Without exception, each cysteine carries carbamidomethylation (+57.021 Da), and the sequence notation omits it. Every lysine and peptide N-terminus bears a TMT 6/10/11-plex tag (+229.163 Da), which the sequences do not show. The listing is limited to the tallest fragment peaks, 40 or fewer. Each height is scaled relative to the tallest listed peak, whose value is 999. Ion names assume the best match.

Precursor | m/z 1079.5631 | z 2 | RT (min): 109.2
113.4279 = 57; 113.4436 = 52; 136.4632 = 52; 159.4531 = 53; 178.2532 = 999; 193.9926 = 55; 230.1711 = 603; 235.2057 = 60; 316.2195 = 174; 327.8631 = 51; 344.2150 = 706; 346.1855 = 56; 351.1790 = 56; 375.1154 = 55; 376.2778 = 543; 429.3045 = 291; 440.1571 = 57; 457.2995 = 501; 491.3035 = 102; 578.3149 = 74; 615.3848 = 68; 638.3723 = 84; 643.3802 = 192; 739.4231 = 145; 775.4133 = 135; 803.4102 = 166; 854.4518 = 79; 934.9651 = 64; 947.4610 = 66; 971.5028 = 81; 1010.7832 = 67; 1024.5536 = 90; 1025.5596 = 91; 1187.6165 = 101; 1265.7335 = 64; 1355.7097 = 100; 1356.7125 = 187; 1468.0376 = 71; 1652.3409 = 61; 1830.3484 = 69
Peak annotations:
ion	m/z
intact tag	230.1711
a1	316.2195
b1	344.2150
y1	376.2778
a2	429.3045
b2	457.2995
y2	491.3035
a3	615.3848
y3	638.3723
b3	643.3802
y4	739.4231
a4	775.4133
b4	803.4102
y5	854.4518
b6	971.5028
y7	1024.5536
y7 13C	1025.5596
y8	1187.6165
y10	1355.7097
Call: NIWCPAYGLDTFDK
Confidence: 0.99
Chemical formula: C94[13C]8H150N20[15N]2O27S | Theoretical neutral mass: 2157.0971 Da | Explained intensity: 65% | Bonds covered: 11 of 13 | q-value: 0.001 | Protein match: DUF1156 domain-containing protein (Dhaf_0638, B8FV57) | Protein's organism: Desulfitobacterium hafniense | Neutral mass: 2157.112 Da

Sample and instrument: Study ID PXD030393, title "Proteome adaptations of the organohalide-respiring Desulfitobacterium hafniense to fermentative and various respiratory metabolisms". The sample material stems from Desulfitobacterium hafniense DCB-2. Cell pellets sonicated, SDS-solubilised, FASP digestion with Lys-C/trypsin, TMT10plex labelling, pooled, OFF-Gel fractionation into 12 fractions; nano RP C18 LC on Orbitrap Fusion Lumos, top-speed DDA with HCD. Sample details: strain: DCB-2; material: cells; extract: OFF-Gel peptide fraction; fraction: 02. Proteins were proteolysed with trypsin. Which instrument and fragmentation? Orbitrap Fusion Lumos and HCD.